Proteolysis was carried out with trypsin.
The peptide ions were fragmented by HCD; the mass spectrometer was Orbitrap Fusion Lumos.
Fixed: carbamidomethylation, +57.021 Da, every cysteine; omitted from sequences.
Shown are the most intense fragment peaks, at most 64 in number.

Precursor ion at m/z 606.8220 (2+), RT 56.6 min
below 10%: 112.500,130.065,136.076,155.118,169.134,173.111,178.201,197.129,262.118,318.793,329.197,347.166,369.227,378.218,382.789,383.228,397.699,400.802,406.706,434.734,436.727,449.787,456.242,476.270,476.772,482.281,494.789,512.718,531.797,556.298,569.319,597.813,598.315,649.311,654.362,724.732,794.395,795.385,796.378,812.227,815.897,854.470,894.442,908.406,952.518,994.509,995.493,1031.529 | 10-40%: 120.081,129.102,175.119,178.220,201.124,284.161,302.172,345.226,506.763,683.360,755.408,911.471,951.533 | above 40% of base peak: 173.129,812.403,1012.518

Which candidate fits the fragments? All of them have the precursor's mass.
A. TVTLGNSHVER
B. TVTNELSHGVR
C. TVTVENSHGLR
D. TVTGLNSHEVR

C fits best. b and y ions with a match: 8 for A, 8 for B, 14 for C and 8 for D.

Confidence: 99%
Annotated peaks: 173.129 a2, 175.119 y1, 201.124 b2, 284.161 b3-H2O, 302.172 b3, 345.226 y3, 383.228 b4-H2O, 397.699 y7-H2O²⁺, 406.706 y7²⁺, 456.242 y8²⁺, 482.281 y4, 506.763 y9²⁺, 556.298 y10²⁺, 569.319 y5, 597.813 precursor-H2O²⁺, 598.315 precursor-H2O²⁺ isotope, 683.360 y6, 794.395 y7-H2O, 812.403 y7, 894.442 y8-NH3, 908.406 b9-NH3, 911.471 y8, 994.509 y9-H2O, 995.493 y9-NH3, 1012.518 y9